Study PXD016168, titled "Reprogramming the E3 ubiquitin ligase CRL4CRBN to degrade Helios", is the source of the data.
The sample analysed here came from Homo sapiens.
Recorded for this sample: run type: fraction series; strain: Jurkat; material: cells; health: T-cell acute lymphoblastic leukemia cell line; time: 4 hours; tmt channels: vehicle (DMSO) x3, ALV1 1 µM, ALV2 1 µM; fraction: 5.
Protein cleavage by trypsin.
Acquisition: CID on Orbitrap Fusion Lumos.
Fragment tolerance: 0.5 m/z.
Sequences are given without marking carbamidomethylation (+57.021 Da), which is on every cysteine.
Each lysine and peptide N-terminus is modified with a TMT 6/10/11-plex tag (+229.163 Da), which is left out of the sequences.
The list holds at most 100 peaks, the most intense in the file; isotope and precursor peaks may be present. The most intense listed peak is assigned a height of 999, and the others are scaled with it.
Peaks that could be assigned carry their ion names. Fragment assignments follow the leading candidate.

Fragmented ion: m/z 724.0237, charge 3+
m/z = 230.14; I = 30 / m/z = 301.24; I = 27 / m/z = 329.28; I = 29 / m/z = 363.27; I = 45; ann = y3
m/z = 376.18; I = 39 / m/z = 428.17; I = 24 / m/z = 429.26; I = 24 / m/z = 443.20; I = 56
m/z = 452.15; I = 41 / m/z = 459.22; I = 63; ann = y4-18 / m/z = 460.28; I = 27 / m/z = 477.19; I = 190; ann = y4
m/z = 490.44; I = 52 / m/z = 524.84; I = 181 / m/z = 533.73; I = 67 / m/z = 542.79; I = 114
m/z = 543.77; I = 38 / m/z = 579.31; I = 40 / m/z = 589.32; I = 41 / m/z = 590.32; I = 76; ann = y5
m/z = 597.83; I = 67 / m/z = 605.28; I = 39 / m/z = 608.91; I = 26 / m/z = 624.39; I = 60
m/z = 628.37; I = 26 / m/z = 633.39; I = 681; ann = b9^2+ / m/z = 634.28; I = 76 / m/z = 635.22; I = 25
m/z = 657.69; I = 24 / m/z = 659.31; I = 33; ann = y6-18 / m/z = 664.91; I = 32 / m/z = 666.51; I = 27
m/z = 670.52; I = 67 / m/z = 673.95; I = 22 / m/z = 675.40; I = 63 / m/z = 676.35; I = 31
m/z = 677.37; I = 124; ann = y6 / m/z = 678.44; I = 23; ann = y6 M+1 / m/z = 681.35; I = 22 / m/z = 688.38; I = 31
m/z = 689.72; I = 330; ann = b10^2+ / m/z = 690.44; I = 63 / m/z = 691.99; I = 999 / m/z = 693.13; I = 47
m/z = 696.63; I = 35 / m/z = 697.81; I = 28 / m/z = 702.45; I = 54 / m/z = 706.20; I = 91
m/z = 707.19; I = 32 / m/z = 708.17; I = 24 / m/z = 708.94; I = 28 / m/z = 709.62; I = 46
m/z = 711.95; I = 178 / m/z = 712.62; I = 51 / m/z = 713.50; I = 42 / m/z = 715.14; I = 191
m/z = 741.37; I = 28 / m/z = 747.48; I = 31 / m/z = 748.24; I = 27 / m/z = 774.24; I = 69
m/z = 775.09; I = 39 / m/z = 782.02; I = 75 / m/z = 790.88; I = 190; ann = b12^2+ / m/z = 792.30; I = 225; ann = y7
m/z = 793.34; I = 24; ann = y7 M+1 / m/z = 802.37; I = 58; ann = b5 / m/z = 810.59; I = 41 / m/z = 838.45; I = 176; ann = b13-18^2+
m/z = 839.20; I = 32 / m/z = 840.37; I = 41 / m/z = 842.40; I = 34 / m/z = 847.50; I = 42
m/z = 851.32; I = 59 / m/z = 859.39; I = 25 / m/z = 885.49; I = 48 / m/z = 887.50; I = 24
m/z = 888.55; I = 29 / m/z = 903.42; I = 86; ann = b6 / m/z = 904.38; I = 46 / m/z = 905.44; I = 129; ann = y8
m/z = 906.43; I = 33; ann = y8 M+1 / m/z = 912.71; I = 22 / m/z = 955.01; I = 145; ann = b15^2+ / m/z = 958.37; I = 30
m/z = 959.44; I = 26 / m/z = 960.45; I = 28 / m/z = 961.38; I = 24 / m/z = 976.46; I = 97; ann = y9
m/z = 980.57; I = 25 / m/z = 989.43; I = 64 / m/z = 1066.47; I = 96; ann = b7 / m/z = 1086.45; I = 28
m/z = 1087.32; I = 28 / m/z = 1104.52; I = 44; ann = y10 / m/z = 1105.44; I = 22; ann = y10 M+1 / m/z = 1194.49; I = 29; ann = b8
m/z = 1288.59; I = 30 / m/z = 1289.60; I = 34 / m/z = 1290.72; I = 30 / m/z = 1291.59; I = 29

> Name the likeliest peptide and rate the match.
1. NSENQTYQALDSLNTSR (0.99)

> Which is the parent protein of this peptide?
DNA repair and recombination protein RAD54-like (RAD54L, Q92698), residues 303 to 319.

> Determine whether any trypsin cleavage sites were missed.
None present.

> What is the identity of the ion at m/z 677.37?
The peak at m/z 677.37 is the ion y6, which here means the last 6 residues (SLNTSR), charge 1+.